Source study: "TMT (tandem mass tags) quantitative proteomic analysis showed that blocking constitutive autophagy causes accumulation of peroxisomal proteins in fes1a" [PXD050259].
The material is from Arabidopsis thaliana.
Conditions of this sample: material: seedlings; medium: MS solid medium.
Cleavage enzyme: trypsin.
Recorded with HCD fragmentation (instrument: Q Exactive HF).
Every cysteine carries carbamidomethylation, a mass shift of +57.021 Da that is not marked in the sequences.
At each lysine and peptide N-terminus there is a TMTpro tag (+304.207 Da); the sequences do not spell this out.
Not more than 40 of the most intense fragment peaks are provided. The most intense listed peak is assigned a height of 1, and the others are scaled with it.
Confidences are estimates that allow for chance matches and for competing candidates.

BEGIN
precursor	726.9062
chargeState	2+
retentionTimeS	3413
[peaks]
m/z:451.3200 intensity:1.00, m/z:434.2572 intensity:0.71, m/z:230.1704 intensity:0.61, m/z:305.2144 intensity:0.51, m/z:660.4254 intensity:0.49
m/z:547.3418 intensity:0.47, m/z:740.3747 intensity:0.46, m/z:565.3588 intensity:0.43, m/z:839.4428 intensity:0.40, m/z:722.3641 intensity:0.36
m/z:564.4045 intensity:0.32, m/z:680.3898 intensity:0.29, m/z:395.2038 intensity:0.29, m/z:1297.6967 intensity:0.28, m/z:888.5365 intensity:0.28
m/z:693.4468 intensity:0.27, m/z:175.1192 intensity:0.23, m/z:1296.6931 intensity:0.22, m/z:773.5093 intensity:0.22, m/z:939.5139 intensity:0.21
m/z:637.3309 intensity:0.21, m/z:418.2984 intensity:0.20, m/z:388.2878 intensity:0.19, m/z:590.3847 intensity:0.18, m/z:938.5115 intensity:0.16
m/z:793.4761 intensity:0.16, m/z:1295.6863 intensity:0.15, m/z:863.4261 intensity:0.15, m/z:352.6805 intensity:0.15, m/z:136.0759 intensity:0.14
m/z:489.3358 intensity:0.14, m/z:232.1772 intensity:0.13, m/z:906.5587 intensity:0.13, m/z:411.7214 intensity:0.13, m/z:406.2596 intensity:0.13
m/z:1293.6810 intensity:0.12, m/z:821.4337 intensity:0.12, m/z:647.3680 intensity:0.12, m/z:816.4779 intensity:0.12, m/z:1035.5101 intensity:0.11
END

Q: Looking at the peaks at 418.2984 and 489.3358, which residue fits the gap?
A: Measured gap 71.0374 versus residue mass 71.0371: a match to alanine (A).

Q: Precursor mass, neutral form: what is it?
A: Result 1451.798 Da; calc: (m/z − 1.00728) × 2.

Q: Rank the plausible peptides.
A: {"LATPELEYGR": "99%"}

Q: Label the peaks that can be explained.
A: {"y1": 175.12, "y3": 395.20, "y5": 637.33, "y7": 863.43, "y9": 1035.51, "b1": 418.30, "b2": 489.34, "b3": 590.38, "b5": 816.48, "imm Y": 136.08, "cleaved tag": 305.21}
Another precursor seems to contribute: EILIDNK, charge 2, m/z 726.95; its peaks: y1 451.32, b2 547.34, y2 565.36, b3 660.43, y3 680.39, b4 773.51, y4 793.48, b5 888.54, y5 906.56